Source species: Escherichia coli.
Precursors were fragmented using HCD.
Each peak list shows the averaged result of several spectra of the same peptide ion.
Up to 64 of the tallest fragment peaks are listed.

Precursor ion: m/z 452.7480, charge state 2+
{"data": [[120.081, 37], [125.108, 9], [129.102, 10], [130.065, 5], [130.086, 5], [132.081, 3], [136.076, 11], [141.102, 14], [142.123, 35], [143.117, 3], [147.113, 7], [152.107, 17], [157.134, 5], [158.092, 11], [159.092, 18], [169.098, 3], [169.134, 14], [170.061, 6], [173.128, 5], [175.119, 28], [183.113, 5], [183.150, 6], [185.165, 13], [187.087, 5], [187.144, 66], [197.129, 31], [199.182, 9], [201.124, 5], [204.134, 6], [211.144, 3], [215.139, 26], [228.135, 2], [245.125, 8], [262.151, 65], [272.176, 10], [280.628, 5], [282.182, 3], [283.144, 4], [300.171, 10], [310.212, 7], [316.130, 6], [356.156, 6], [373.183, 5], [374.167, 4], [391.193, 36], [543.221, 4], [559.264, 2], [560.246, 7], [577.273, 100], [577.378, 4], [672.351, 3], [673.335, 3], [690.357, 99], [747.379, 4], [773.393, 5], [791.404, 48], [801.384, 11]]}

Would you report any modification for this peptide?
No, there is none to report.

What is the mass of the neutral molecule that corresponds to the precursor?
By the relation M = (m/z − 1.00728) × 2, M is 903.481 Da.

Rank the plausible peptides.
LTLWESR
Probability correct: 99%

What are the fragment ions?
158.092 y1-NH3
159.092 W immonium
175.119 y1
187.144 a2
197.129 b2-H2O
215.139 b2
245.125 y2-NH3
262.151 y2
272.176 int LW-CO
280.628 y4-NH3²⁺
300.171 int LW
310.212 b3-H2O
316.130 int WE
373.183 y3-H2O
374.167 y3-NH3
391.193 y3
559.264 y4-H2O
560.246 y4-NH3
577.273 y4
672.351 y5-H2O
673.335 y5-NH3
690.357 y5
773.393 y6-H2O
791.404 y6

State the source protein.
Stringent starvation protein A (sspA, P0ACA3), residues 67 to 73.

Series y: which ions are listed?
y1, y2, y3, y4, y5 and y6.

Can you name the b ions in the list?
b2.

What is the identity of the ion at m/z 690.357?
m/z 690.357 is y5: the last 5 residues (LWESR), charge 1+.